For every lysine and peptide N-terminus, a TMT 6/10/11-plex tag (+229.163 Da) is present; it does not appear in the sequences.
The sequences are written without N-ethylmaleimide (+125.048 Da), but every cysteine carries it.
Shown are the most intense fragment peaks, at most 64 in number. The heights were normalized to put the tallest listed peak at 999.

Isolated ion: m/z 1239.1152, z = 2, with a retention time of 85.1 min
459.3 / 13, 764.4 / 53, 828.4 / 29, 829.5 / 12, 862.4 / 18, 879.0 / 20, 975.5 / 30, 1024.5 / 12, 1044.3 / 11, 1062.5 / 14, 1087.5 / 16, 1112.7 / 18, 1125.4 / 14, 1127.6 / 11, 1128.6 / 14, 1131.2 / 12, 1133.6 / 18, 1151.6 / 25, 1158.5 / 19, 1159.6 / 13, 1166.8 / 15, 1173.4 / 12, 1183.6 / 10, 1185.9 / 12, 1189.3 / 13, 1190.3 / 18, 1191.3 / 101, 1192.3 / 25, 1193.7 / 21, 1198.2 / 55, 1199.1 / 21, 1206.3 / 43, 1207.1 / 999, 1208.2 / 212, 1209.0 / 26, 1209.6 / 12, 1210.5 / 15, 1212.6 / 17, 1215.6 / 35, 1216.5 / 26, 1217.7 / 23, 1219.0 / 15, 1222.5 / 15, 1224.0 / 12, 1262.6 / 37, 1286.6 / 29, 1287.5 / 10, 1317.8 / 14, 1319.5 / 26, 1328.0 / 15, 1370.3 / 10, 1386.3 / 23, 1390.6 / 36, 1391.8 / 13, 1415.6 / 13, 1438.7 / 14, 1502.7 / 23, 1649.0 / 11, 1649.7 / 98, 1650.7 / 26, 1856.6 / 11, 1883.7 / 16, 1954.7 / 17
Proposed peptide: LGSFCLSEAGAGSDSFAM(+15.99)K - confident, 99%
Mods: oxidation on M18 | Molecular formula: C102[13C]8H171N23[15N]2O35S2 | Calculated mass: 2476.2020 Da | Bond coverage: 6 of 18 | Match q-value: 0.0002 | Protein's organism: Mus musculus | Neutral mass: 2476.216 Da
Fragment assignments: {"y(5)+": 828.4, "y(5)+ M+1": 829.5, "b(6)+": 975.5, "y(8)+": 1087.5, "b(8)+": 1191.3, "b(8)+ M+1": 1192.3, "y(10)+": 1215.6, "y(10)+ M+1": 1216.5, "b(9)+": 1262.6, "y(11)+": 1286.6, "y(11)+ M+1": 1287.5, "b(10)+": 1319.5, "b(11)+": 1390.6, "b(11)+ M+1": 1391.8, "y(13)+": 1502.7, "b(14)+": 1649.7, "b(14)+ M+1": 1650.7}

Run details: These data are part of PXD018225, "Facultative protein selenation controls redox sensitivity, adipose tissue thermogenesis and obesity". The sample derives from Mus musculus. Enzyme: trypsin. For these measurements the instrument was LTQ Orbitrap Velos and fragmentation was done by CID. Fragment masses are of low resolution, good to about 0.5 m/z.